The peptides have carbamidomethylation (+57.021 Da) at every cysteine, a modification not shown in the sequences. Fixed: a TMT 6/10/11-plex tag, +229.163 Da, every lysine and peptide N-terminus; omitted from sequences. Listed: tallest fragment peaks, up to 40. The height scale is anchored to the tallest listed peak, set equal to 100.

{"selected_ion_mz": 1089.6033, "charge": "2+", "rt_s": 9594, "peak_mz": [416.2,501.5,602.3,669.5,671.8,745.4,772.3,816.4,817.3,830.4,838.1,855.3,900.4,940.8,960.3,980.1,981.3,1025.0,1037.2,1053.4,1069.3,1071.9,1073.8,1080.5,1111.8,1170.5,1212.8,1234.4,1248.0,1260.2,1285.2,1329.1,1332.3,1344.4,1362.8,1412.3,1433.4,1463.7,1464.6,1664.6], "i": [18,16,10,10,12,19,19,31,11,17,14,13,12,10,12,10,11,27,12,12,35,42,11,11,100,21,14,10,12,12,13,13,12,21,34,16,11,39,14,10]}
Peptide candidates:
1. WVSLTPEEFDQLQK	90%
Chemical formula: C95[13C]8H158N20[15N]2O29
Precursor mass error: +6.7 ppm
Bonds covered: 5 of 13
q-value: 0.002
Precursor neutral mass: 2177.192 Da
Ion assignments:
1463.7 → y10
1362.8 → y9
816.4 → b5
745.4 → y4
416.2 → b1
1464.6 → y10 isotope
1080.5 → precursor-H2O++
817.3 → b5 isotope
602.3 → b3

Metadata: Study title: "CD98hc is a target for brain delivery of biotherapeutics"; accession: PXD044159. Sample from Homo sapiens. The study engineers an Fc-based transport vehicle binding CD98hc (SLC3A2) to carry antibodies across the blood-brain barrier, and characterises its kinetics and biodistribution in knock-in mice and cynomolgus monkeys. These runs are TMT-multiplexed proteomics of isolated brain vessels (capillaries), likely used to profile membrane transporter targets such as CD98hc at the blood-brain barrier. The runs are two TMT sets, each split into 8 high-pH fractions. The protease used was trypsin. Acquisition details: instrument Orbitrap Fusion, fragmentation CID. Fragments were measured at unit resolution, so match them within 0.5 m/z.